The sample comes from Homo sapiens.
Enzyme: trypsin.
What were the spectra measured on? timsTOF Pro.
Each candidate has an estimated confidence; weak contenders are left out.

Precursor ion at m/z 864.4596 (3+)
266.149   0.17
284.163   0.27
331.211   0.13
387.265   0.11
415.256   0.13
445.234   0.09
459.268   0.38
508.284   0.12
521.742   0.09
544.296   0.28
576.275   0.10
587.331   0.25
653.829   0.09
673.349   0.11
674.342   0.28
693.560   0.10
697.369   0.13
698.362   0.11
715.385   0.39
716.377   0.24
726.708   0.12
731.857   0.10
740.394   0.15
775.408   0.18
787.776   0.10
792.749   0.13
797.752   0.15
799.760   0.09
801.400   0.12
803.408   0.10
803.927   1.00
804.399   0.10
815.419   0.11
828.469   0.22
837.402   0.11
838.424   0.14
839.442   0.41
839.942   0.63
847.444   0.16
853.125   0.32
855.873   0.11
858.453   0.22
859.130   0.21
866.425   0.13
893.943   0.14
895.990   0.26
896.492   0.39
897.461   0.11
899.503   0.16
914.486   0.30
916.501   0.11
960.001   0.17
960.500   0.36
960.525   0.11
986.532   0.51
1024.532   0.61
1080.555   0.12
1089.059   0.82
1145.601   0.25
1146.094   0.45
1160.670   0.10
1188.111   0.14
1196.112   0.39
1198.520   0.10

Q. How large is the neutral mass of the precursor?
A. Applying (m/z − 1.00728) × 3 yields 2590.357 Da.

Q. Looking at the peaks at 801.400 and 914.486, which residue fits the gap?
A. Gap 113.086: leucine or isoleucine (L/I), residue mass 113.084.

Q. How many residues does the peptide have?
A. 25 residues long.

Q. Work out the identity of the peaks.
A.
  284.163 b3-H2O
  331.211 y3
  415.256 b4
  459.268 y5
  544.296 b5
  587.331 y6
  673.349 b6
  698.362 y7-NH3
  715.385 y7
  775.408 y15 2+
  797.752 y23 3+
  801.400 b7
  803.408 b15 2+
  803.927 y16 2+
  828.469 y8
  838.424 b16-NH3 2+
  839.442 y17 2+
  839.942 y17 2+ iso1
  858.453 prec-H2O 3+
  895.990 y18 2+
  896.492 y18 2+ iso1
  897.461 b8-NH3
  899.503 y9
  914.486 b8
  960.001 y19 2+
  960.500 y19 2+ iso1
  986.532 y10
  1024.532 y20 2+
  1080.555 y21-NH3 2+
  1089.059 y21 2+
  1145.601 y22 2+
  1146.094 y22 2+ iso1
  1196.112 y23 2+

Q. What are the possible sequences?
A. VTTLEEQLAGAHQQVSALQQGAGVR
How sure: 0.99
Could also be: -